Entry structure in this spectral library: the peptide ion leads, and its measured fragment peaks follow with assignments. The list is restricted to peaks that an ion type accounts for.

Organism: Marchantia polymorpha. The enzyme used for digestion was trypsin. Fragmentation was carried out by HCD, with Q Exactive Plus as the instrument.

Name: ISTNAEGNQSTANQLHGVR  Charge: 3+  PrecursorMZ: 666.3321
110.0714	48	H immonium
173.1282	41	a2
175.1187	67	y1
201.1230	45	b2
216.0974	36	internal TN
284.1604	23	b3-H2O
331.2080	84	y3
374.1667	22	internal STNA
468.2696	58	y4
691.3486	80	y13++
746.8652	32	y14-H2O++
747.3547	24	y14-NH3++
755.8685	53	y14++
791.3937	100	y15++
823.4511	38	y7
848.4044	41	y16++
890.4341	32	y17-NH3++
894.4897	31	y8
898.9251	34	y17++
933.9308	29	y18-NH3++
942.4462	46	y18++
995.5286	37	y9
1082.5758	57	y10
1381.6809	22	y13
Probability: 99%

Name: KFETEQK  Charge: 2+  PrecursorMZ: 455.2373
101.0710	9	Q immonium
101.1076	8	a1
102.0552	5	E immonium
120.0807	8	F immonium
129.1023	100	y1-H2O
130.0862	17	y1-NH3
147.1126	25	y1
257.1602	10	y2-H2O
258.1431	23	y2-NH3
275.1708	16	y2
276.1697	4	b2
277.1180	4	internal FE
359.1539	4	internal TEQ
386.2005	6	y3-H2O
388.1873	6	b3-NH3
405.2124	7	b3
446.7226	38	prec-NH3++
505.2607	17	y4
507.2112	4	internal FETE
616.2901	10	y5-H2O
617.2857	5	b5-H2O
618.2756	5	b5-NH3
634.3044	30	y5
763.3559	8	b6
781.3710	64	y6
Probability: 99%

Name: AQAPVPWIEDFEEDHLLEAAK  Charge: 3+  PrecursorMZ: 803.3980
120.0810	14	F immonium
147.1127	6	y1
169.0970	15	internal AP
169.1334	24	internal PV-CO
183.0762	27	b2-NH3
197.1284	11	internal PV
200.1028	100	b2
256.1438	13	internal PW-CO
268.1656	8	internal APV
271.1398	35	b3
284.1391	35	internal PW
289.1870	8	y3
397.2226	13	internal PWI
418.2296	7	y4
526.2664	7	internal PWIE
531.3149	6	y5
641.2921	8	internal PWIED
781.4547	9	y7
829.8967	12	y14++
922.9406	7	y15++
962.4586	6	y16-H2O++
971.4632	93	y16++
1025.5287	6	y9
1069.5295	9	y18++
1105.0396	8	y19++
1301.6371	8	y11
1416.6617	9	y12
1545.7039	14	y13
1658.7904	8	y14
Probability: 99%

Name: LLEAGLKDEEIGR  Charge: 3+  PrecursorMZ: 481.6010
101.0710	12	internal AG-CO
102.0552	15	E immonium
129.0656	16	internal AG
143.1174	39	internal GL-CO
171.1117	11	internal GL
175.1184	30	y1
199.1800	100	a2
227.1751	27	b2
243.1334	13	internal LE
258.1081	14	internal EAG
345.2254	16	y3
423.7188	17	y7++
508.7705	29	y9++
544.2888	62	y10++
599.8054	44	y11-H2O++
603.3069	20	y5
608.8104	56	y11++
665.3519	32	y12++
718.3341	43	y6
846.4266	35	y7
Probability: 99%

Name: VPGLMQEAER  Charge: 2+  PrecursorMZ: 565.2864
169.1337	13	a2
175.1185	20	y1
197.1288	8	b2
268.1662	12	internal PGL
515.7517	100	y9++
632.3022	12	y5
763.3294	23	y6
876.4291	12	y7
933.4427	38	y8
1030.4954	9	y9
Probability: 99%

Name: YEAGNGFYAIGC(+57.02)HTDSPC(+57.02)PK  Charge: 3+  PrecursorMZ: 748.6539
136.0754	100	Y immonium
226.1543	5	y2-H2O
244.1649	23	y2
265.1176	77	a2
293.1124	58	b2
364.1490	7	b3
501.2475	9	y4
579.7351	10	y10++
588.2802	16	y5
636.2764	11	y11++
671.7974	12	y12++
703.3055	6	y6
753.3269	21	y13++
804.3533	8	y7
826.8663	5	y14++
855.3702	13	y15++
940.9058	11	y17++
941.4103	15	y8
967.9167	5	y18-NH3++
976.4225	21	y18++
1101.4447	5	y9
1158.4641	34	y10
1271.5492	12	y11
1342.5840	12	y12
1505.6527	7	y13
Probability: 99%